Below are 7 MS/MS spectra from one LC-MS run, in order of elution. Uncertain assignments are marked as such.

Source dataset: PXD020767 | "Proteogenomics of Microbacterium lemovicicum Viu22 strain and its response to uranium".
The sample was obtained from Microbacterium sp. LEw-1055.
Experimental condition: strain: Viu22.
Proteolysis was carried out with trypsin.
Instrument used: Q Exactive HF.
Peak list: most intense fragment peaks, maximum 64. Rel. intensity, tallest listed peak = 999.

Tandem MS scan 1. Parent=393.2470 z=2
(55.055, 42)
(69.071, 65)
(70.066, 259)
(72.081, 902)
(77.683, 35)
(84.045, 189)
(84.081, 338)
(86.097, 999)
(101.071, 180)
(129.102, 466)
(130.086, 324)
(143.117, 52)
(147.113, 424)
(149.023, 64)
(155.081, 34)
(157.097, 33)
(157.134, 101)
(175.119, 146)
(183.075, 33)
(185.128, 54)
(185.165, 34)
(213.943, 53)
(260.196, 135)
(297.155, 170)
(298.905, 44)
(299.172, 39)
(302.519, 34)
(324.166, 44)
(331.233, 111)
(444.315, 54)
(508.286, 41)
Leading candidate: QGGVIAIK
Match probability: 80%
Observed mass: 784.479 Da
Peak assignments: 86.097 = imm(L/I), 72.081 = imm(V), 129.102 = y1-H2O, 147.113 = y1, 84.081 = imm(K-NH3), 130.086 = y1-NH3, 84.045 = imm(Q-NH3), 101.071 = a1, 260.196 = y2, 331.233 = y3, 157.134 = internal IA-CO, 444.315 = y4, 185.128 = internal IA, 324.166 = b4-H2O, 508.286 = b6-H2O, 157.097 = internal GV

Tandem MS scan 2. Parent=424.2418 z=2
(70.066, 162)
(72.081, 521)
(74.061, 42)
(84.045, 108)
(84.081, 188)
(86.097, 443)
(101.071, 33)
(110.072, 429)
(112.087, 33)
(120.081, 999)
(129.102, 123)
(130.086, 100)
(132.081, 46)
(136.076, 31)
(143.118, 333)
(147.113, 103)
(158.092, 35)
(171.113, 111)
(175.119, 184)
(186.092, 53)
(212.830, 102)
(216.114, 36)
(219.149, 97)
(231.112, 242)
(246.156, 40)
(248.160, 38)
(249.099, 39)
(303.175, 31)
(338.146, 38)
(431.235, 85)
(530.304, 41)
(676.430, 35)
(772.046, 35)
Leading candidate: GIFVQAGR
Match probability: 70%
Observed mass: 846.469 Da
Peak assignments: 120.081 = imm(F), 72.081 = imm(V), 86.097 = imm(L/I), 143.118 = a2, 175.119 = y1, 171.113 = b2, 84.045 = imm(Q-NH3), 431.235 = y4, 530.304 = y5, 158.092 = y1-NH3, 101.071 = imm(Q), 112.087 = imm(R-NH3), 303.175 = y3

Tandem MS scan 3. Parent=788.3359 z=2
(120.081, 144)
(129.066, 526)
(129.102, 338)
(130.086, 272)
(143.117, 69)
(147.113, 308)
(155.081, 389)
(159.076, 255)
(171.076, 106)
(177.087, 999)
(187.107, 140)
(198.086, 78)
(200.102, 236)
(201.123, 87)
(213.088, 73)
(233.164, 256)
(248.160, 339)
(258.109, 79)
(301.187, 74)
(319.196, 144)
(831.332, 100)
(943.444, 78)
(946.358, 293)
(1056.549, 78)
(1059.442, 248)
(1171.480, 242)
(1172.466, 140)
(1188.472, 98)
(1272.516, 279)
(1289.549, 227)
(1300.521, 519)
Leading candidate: no reliable match
Observed mass: 1574.657 Da

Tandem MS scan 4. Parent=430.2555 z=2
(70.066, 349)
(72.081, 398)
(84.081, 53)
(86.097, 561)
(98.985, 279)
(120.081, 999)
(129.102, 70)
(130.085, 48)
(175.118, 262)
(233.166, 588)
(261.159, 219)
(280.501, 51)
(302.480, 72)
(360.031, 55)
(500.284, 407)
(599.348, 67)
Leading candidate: FLVPVER
Match probability: 60%
Observed mass: 858.496 Da
Peak assignments: 120.081 = imm(F), 233.166 = a2, 86.097 = imm(L/I), 500.284 = y4, 72.081 = imm(V), 70.066 = imm(P), 175.118 = y1, 261.159 = b2, 599.348 = y5

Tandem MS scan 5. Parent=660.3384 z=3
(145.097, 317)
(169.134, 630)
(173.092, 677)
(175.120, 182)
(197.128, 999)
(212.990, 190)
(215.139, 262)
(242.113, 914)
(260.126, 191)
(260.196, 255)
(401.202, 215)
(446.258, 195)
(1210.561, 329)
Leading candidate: TASVPVITPDMAAAHAEAAR
Match probability: 60%
Observed mass: 1977.993 Da
Peak assignments: 197.128 = internal VP, 242.113 = b3-H2O, 173.092 = b2, 169.134 = internal VP-CO, 1210.561 = y12, 145.097 = a2, 215.139 = internal IT, 260.126 = b3, 175.120 = y1

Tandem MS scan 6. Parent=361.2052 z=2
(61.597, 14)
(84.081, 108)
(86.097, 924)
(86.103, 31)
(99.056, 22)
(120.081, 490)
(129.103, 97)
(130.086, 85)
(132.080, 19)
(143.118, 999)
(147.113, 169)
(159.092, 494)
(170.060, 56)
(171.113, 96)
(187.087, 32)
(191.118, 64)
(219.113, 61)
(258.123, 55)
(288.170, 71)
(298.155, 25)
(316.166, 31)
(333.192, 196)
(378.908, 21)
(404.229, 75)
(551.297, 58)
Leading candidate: none found
Observed mass: 720.396 Da

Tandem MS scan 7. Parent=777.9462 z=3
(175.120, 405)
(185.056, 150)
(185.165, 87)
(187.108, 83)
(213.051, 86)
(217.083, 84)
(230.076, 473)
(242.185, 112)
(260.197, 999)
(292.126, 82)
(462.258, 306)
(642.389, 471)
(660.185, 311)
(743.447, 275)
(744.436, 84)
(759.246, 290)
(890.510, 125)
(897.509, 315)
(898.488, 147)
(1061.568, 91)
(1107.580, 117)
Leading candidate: no confident match
Observed mass: 2330.817 Da